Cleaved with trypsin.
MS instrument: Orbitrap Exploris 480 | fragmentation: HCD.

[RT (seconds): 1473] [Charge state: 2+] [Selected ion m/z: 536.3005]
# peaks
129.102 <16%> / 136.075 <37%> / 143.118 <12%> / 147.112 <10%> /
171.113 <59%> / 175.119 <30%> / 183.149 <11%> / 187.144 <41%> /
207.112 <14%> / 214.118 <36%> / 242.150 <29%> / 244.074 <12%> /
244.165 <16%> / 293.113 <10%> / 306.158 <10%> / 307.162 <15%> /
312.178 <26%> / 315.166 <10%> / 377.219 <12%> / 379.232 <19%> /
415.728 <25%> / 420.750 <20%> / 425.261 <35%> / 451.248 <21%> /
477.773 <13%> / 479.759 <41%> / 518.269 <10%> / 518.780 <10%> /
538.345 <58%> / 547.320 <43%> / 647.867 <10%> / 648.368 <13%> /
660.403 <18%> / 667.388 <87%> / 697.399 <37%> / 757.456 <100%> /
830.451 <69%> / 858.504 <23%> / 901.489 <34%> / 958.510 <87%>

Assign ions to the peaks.
175.12: y(1)
312.18: y(2)
425.26: y(3)
538.35: y(4)
667.39: y(5)
830.45: y(6)
415.73: y(6)^2
901.49: y(7)
451.25: y(7)^2
958.51: y(8)
479.76: y(8)^2
171.11: b(2)
242.15: b(3)
143.12: a(2)
293.11: int. YE
136.08: Y immonium

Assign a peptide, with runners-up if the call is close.
LGAYELLHR [99%]